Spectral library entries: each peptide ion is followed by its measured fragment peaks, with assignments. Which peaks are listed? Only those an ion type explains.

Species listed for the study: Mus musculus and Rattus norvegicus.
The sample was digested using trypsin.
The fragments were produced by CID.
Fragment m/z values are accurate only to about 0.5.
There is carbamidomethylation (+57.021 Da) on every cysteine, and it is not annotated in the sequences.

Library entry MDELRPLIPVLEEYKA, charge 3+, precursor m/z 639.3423
```text
(381.20, 4) [y3]
(428.32, 8) [b7^2]
(474.87, 100) [y8^2]
(484.81, 45) [b8^2]
(492.27, 2) [y4-18]
(510.28, 3) [y4]
(533.34, 12) [b9^2]
(582.73, 15) [b10^2]
(609.82, 16) [b15^3]
(645.34, 5) [b5]
(752.35, 23) [y6]
(753.35, 7) [y6+i]
(768.66, 10) [b13^2]
(771.17, 6) [y13^2]
(835.78, 14) [y14^2]
(849.88, 14) [b14^2]
(855.42, 7) [b7]
(856.42, 4) [b7+i]
(893.27, 15) [y15^2]
(914.28, 9) [b15^2]
(948.48, 35) [y8]
(949.52, 11) [y8+i]
(968.52, 62) [b8]
(969.50, 22) [b8+i]
(1164.71, 3) [b10]
```
Reliability: 99%

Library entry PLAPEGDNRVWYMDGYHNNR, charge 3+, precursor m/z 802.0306
```text
(282.04, 14) [b3]
(540.17, 8) [y4]
(680.38, 10) [b7]
(708.68, 75) [y17^3]
(732.37, 85) [y18^3]
(760.28, 34) [y6]
(863.22, 100) [y13^2]
(875.31, 9) [y7]
(876.38, 4) [y7+i]
(949.25, 25) [y15^2]
```
Reliability: 99%

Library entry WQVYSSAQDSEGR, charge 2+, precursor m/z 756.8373
```text
(298.02, 22) [b2-17]
(315.09, 35) [b2]
(397.11, 5) [b3-17]
(414.16, 23) [b3]
(448.17, 12) [y4]
(549.31, 5) [a4]
(563.17, 17) [y5]
(577.27, 6) [b4]
(636.33, 10) [a5]
(646.26, 5) [b5-18]
(654.83, 9) [y12-18^2]
(691.28, 28) [y6]
(762.40, 12) [y7]
(832.37, 5) [y8-17]
(849.34, 47) [y8]
(919.41, 14) [y9-17]
(920.57, 7) [y9-17+i]
(936.40, 76) [y9]
(1065.55, 5) [b9]
(1099.43, 100) [y10]
(1124.49, 8) [a10]
(1180.58, 5) [y11-18]
(1198.53, 98) [y11]
(1309.59, 13) [y12-17]
```
Reliability: 99%